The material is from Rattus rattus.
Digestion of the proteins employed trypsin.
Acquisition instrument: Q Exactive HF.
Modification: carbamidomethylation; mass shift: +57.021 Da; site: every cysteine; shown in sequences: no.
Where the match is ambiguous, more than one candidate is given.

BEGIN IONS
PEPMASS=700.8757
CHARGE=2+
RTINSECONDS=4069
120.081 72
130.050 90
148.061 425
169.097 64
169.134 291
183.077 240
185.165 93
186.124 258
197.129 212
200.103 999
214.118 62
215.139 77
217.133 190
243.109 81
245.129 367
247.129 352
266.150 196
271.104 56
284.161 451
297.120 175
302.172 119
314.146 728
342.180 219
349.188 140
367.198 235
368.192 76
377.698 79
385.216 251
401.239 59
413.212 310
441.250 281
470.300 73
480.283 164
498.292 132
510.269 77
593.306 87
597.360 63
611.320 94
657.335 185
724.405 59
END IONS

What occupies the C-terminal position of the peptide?
Glutamate, E.

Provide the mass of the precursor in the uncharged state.
The m/z less the proton mass (1.00728), all multiplied by 2, is 1399.737 Da.

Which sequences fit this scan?
AQNVPFPVSTLVE
Estimated confidence: 99%

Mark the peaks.
y1 at 148.061; y2 at 247.129; b2 at 200.103; b3 at 314.146; b4 at 413.212; b5 at 510.269; b6 at 657.335; y1-H2O at 130.050; b2-NH3 at 183.077; b3-NH3 at 297.120; VP-CO internal at 169.134; NV-CO internal at 186.124; VP internal at 197.129; NV internal at 214.118; TL internal at 215.139; PF-CO internal at 217.133; QN internal at 243.109; PF internal at 245.129; PVS-H2O internal at 266.150; PVS internal at 284.161; STL internal at 302.172; QNV internal at 342.180; VSTL internal at 401.239; VPFP internal at 441.250; PVSTL internal at 498.292; PVSTLV internal at 597.360; immonium F at 120.081

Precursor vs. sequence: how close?
Error in ppm: +1.5 (calculated m/z 700.8746).